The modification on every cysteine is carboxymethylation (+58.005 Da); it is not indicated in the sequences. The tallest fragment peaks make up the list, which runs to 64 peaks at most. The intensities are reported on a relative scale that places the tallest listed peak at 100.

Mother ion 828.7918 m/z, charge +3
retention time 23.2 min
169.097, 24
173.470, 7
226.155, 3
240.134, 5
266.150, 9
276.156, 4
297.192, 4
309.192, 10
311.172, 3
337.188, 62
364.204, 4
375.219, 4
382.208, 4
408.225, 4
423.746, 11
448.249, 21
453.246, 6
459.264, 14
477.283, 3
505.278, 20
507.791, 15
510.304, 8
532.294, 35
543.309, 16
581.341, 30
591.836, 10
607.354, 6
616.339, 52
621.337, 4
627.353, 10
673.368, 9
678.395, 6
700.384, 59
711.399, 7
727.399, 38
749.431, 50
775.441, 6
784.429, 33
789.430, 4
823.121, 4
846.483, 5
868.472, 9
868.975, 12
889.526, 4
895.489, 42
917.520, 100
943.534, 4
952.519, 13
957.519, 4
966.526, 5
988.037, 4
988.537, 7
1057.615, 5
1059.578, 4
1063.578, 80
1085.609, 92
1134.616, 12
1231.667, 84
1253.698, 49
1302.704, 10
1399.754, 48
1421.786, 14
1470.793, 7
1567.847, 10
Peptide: KPAAAAAPAPAPAPAPAPAPAPPKEEK (0.99)
Mods: none
Monoisotopic mass: 2483.3536 Da
Precursor error: -0.0 ppm
Share of listed intensity explained: 95%
Cleavages seen: 18 of 26
Measured neutral mass: 2483.354 Da
Order taken from the database: K1-P2, P20-A21, P22-E25, E26-K27
Fragment matches: 169.10: PA internal, 226.16: b2, 240.13: PAA internal, 266.15: PAP internal, 276.16: y2, 297.19: b3, 311.17: PAAA internal, 337.19: APAP internal, 364.20: y6++, 375.22: b9++, 382.21: PAAAA internal, 423.75: b10++, 448.25: y8++, 453.25: PAAAAA internal, 459.26: b11++, 505.28: PAPAPA internal, 507.79: b12++, 510.30: b6, 532.29: y10++, 543.31: b13++, 581.34: b7, 591.84: b14++, 616.34: y12++, 627.35: b15++, 678.40: b8, 700.38: y14++, 711.40: b17++, 727.40: y6, 749.43: b9, 784.43: y16++, 823.12: precursor-NH3+++, 846.48: b10, 868.47: y18++, 868.98: y18++ 13C, 889.53: a11, 895.49: y8, 917.52: b11, 952.52: y20++, 966.53: y9, 988.04: y21++, 988.54: y21++ 13C, 1057.62: a13, 1063.58: y10, 1085.61: b13, 1134.62: y11, 1231.67: y12, 1253.70: b15, 1302.70: y13, 1399.75: y14, 1421.79: b17, 1470.79: y15, 1567.85: y16

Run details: The sample is from Sus scrofa. Vocal fold dECM made by NaCl lysis, nuclease and isopropanol washes, then cryomilling. Lysates run as a single stacking gel band, reduced with DTT, alkylated with iodoacetic acid, trypsin digested. Nano-LC C18 3 h gradient, Orbitrap Fusion, HCD top speed. Sample details: material: vocal fold; treatment: native (not decellularized). Peptides were generated by digestion with trypsin. Instrument = Orbitrap Fusion.